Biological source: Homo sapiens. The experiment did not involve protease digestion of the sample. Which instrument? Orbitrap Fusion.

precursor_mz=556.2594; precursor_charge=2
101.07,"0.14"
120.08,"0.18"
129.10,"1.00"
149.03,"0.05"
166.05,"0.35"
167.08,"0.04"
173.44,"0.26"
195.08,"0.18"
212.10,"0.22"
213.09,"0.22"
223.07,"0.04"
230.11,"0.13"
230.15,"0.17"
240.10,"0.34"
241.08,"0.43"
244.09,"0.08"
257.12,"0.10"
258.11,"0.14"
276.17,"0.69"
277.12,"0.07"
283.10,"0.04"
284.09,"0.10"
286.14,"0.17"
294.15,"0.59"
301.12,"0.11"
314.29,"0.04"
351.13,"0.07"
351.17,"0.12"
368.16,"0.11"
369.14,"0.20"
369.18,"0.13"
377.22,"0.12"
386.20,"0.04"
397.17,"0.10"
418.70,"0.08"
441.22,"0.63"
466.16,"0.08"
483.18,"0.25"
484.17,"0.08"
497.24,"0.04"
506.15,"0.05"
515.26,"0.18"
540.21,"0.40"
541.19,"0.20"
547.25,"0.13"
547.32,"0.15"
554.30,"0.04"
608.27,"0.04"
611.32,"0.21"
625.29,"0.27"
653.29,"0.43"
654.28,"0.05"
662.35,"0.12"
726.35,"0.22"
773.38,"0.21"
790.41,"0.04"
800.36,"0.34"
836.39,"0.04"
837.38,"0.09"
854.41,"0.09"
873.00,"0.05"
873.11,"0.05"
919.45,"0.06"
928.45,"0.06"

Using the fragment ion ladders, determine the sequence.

Since the precursor at m/z 556.2594 has charge 2+, its neutral mass is 1110.504 Da.

y series (read from the C-terminus; start 19.018, water plus a proton):
y1 166.05: +147.03 = M(+15.99)
y2 294.15: +128.10 = K
y3 441.22: +147.07 = F
y4 554.30: +113.08 = L/I
y5 611.32: +57.02 = G
y6 726.35: +115.03 = D
y7 854.41: +128.06 = Q
What remains between the final y ion and the whole peptide (MH+)? 257.10 = possibly A + W, or E + Q

Sequence with mass gaps: (257.10 Da)QDGLFKM[Oxidation]. L stands for leucine or isoleucine, which have the same mass.

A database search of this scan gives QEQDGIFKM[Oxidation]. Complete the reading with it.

Gap 257.10 -> QE (257.101)
The whole peptide comes to 1110.502 Da, against 1110.504 measured.

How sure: 0.99
Assignments: int(FK) (276.17) | y3 (441.22) | y2 (294.15) | b6-H2O (653.29) | b2-NH3 (241.08) | b5-H2O (540.21) | y1 (166.05) | b2-H2O (240.10) | b7-H2O (800.36) | b4-H2O (483.18) | y6 (726.35) | y5 (611.32) | b5-NH3 (541.19) | b3-NH3 (369.14) | immonium F (120.08) | y2-CH4SO (230.15) | int(DGI) (286.14) | y5-CH4SO (547.32) | a1 (101.07) | b2 (258.11) | a2 (230.11) | precursor-H2O(2+) (547.25) | y6-CH4SO (662.35) | y3-CH4SO (377.22) | b3-H2O (368.16) | int(QDG) (301.12) | y7-NH3 (837.38) | y7 (854.41) | b4-NH3 (484.17) | int(QD) (244.09) | y7-H2O(2+) (418.70) | y2-NH3 (277.12) | y8-CH4SO (919.45) | b8-H2O (928.45) | y7-CH4SO (790.41) | y4 (554.30)